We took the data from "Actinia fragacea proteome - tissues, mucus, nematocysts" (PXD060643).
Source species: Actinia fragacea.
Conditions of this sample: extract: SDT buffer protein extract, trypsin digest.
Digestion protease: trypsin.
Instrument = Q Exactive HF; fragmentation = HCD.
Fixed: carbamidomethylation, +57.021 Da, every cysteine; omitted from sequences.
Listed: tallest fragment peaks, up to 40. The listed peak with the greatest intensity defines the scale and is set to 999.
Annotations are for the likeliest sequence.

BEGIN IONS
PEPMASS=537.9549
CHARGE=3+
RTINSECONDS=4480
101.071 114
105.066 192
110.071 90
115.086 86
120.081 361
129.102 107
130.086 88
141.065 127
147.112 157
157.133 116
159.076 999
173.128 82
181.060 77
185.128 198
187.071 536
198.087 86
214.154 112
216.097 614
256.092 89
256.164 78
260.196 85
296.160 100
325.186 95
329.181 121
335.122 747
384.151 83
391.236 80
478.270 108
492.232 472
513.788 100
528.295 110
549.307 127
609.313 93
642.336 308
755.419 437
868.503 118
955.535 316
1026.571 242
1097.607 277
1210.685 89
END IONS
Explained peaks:
101.07 → imm. Q
110.07 → imm. H
129.10 → y1-H2O
130.09 → y1-NH3
147.11 → y1
157.13 → int IA-CO
159.08 → a2
185.13 → int IA
187.07 → b2
198.09 → int SQ-H2O
216.10 → int SQ
256.09 → b3-H2O
256.16 → int IAA
260.20 → y2
329.18 → int SQI
384.15 → b4-H2O
391.24 → y3
478.27 → y8(2+)
513.79 → y9(2+)
528.30 → y4
549.31 → y10(2+)
642.34 → y5
755.42 → y6
868.50 → y7
955.54 → y8
1026.57 → y9
1097.61 → y10
1210.69 → y11
Suggested sequence: DASQIAASIINHMLK, probability 99%
Mass error: -1.3 ppm
Share of listed intensity explained: 70%
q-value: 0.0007
Protein match: Protein SCO1 homolog, mitochondrial-like (LOC116290522, A0A6P8HL88)
Protein positions: 267-281
Precursor neutral mass: 1610.843 Da